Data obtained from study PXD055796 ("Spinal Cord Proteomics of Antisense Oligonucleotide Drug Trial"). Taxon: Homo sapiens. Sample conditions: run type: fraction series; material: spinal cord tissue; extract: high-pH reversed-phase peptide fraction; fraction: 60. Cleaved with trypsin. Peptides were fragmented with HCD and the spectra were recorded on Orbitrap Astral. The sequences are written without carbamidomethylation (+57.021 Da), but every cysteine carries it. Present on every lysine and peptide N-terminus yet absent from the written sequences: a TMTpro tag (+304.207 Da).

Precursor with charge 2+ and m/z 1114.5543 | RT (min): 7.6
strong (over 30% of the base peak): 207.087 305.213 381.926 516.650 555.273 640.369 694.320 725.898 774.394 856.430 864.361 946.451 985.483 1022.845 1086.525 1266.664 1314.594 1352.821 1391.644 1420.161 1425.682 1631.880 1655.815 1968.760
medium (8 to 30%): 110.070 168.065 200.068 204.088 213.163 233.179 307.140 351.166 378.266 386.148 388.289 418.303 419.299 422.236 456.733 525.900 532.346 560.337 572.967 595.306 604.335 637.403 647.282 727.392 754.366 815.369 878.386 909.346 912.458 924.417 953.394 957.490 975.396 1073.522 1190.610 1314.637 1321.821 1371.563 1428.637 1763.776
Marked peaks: 305.213 [whole tag], 378.266 [a1], 637.403 [y2], 640.369 [b3], 727.392 [b4], 856.430 [b5], 985.483 [b6], 1314.594 [b9], 1428.637 [b10]
Candidates, best first: {"TFSSEEEEANYWK": "99%"}
Calculated monoisotopic mass: 2227.0930 Da; Precursor mass error: +0.5 ppm; Share of listed intensity explained: 21%; Bond coverage: 7 of 12; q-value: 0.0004; Protein match: Nuclear distribution protein nudE homolog 1 (NDE1, Q9NXR1); Protein's organism: Homo sapiens